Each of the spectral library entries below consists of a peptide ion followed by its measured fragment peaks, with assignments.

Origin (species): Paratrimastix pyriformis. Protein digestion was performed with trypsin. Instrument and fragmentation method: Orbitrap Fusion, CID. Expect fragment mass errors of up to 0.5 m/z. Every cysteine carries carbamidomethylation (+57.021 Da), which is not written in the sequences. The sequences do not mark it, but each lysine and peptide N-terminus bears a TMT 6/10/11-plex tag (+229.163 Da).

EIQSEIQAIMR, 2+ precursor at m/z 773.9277
> 816.4/1000 "b5"
> 1188.7/958 "y10"
> 1389.8/798
> 765.0/768 "prec-H2O^2+"
> 359.2/713 "b1"
> 1075.5/707 "y9"
> 731.4/685 "y6"
> 947.6/659 "y8"
> 1057.6/534 "b7"
> 1128.7/531 "b8"
> 564.8/510
> 600.3/497 "b3"
> 1390.8/497
> 1241.8/440 "b9"
> 929.5/423 "b6"
> 472.3/414 "b2"
> 1391.8/374
> 1388.8/335
> 1392.8/312
> 1372.8/291 "b10"
> 331.3/269 "a1"
> 1317.8/246
> 1058.7/232 "b7 M+1"
> 687.3/214 "b4"
> 618.4/198 "y5"
> 860.5/170 "y7"
> 444.2/164 "a2"
> 1189.6/153 "y10 M+1"
> 561.1/148
> 465.2/143
> 765.9/142
> 230.2/141
> 490.3/132 "y4"
> 788.4/114 "a5"
> 399.8/109
> 752.4/102
> 1076.5/102 "y9 M+1"
> 679.8/101
> 798.4/100 "b5-H2O"
> 572.3/96 "a3"
Certainty: very high, 99%

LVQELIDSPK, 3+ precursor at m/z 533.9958
> 463.3/1000 "b6^2+"
> 564.4/875 "b8^2+"
> 473.3/743 "y2"
> 406.9/581 "b5^2+"
> 675.3/453 "y4"
> 812.5/413 "b5"
> 528.0/347 "prec-H2O^3+"
> 657.6/310
> 699.4/263 "b4"
> 560.3/247 "y3"
> 522.0/245
> 520.8/167 "b7^2+"
> 237.2/164 "y2^2+"
> 724.6/148
> 429.9/141
> 329.3/127
> 385.7/119 "y5-H2O^2+"
> 376.3/101 "y1"
> 280.8/100 "y3^2+"
> 474.3/99 "y2 M+1"
> 676.4/98 "y4 M+1"
> 925.8/86 "b6"
> 442.5/84 "b2 or y6-H2O^2+"
> 472.6/81
> 438.9/80
> 350.3/77 "b4^2+"
> 770.5/75 "y5-H2O"
> 394.7/67 "y5^2+"
> 561.3/61 "y3 M+1"
> 788.4/57 "y5"
> 813.7/50 "b5 M+1"
> 563.6/43
> 570.3/40 "b3"
> 529.0/38
> 271.9/38
> 525.2/36
> 550.4/34
> 1127.7/32 "b8"
> 811.5/31
> 555.3/30 "b8-H2O^2+"
Certainty: very high, 99%

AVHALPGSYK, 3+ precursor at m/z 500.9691
> 390.8/1000 "y5^2+"
> 721.4/409 "b5"
> 361.3/267 "b5^2+"
> 304.7/237 "b4^2+"
> 780.3/234 "y5"
> 381.7/100 "y5-H2O^2+"
> 722.5/98 "b5 M+1"
> 269.2/73 "b3^2+"
> 347.2/69
> 781.5/62 "y5 M+1"
> 447.4/58 "y6^2+"
> 608.3/50
> 683.3/43 "y4"
> 376.3/39 "y1"
> 626.3/37 "y3"
> 479.9/36
> 390.1/33
> 539.3/29 "y2"
> 495.0/28
> 473.5/25
> 481.8/25 "b8^2+"
> 438.1/24
> 720.3/24
> 468.9/23
> 360.7/23
> 472.5/22
> 305.3/21
> 392.0/20
> 409.7/18
> 537.2/18
> 554.3/18
> 400.2/17
> 609.3/17
> 491.8/16
> 563.3/13
> 347.9/13
> 269.9/12
> 290.7/11
> 484.5/11
Certainty: very high, 99%

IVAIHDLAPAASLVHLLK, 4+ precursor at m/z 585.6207
> 639.7/1000 "y10^2+"
> 532.0/825 "b8^2+"
> 496.6/441 "b7^2+"
> 439.8/341 "b6^2+"
> 675.3/295 "y11^2+"
> 489.3/219 "y2"
> 617.9/198 "b16^3+"
> 626.4/154 "b4"
> 789.0/149 "y13^2+"
> 440.4/146
> 382.3/144 "b5^2+"
> 572.1/132 "y14^3+"
> 731.8/130 "y12^2+"
> 602.5/113 "y3"
> 789.8/112
> 686.1/101 "b12-H2O^2+"
> 376.3/101 "y1"
> 370.4/98 "y4^2+"
> 739.5/91 "y4"
> 482.6/73
> 742.3/72
> 743.1/72
> 801.1/72 "b14^2+"
> 426.9/60
> 490.3/50 "y2 M+1"
> 513.4/48 "b3"
> 695.0/47 "b12^2+"
> 603.5/42 "y3 M+1"
> 656.0/38
> 740.7/37
> 751.5/33 "b13^2+"
> 627.4/32 "b4 M+1"
> 539.3/28
> 651.2/26
> 655.3/26
> 441.0/26
> 651.9/26
> 1063.6/26
> 522.7/26
> 802.0/24
Certainty: very high, 99%